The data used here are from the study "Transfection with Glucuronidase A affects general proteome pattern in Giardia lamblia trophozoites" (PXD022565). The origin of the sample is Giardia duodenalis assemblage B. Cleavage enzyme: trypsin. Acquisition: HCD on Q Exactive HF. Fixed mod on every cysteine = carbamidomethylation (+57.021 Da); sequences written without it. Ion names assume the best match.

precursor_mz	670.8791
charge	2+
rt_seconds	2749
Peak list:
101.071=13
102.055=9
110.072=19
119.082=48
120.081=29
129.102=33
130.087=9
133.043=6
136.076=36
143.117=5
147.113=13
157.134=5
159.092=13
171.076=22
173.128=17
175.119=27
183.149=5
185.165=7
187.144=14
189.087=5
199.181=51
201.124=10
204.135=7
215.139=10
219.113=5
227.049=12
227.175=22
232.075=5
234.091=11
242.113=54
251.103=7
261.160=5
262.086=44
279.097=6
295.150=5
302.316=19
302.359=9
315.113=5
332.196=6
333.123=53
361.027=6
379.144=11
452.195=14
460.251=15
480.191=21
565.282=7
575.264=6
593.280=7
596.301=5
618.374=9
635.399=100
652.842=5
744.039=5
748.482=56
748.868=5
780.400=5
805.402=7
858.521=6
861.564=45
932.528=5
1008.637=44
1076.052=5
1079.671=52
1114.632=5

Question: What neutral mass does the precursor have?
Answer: (m/z − 1.00728) × 2 = 1339.744 Da.

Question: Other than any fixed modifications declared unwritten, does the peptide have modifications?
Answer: None to report.

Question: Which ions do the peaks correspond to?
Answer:
175.12: y1 +R
635.40: y5
748.48: y6 +I
861.56: y7 +I
1008.64: y8 +F
1079.67: y9 +A
262.09: b2 +TC
333.12: b3 +A
480.19: b4 +F
593.28: b5 +I
295.15: y2-NH3
618.37: y5-NH3
315.11: b3-H2O
575.26: b5-H2O
234.09: a2
452.20: a4
565.28: a5
199.18: int(II-CO)
219.11: int(AF)
227.18: int(II)
232.08: int(CA)
261.16: int(FI)
332.20: int(AFI)
379.14: int(CAF)
110.07: H immonium
120.08: F immonium
133.04: C(cam) immonium

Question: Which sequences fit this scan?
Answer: TCAFIIPILHR - 99%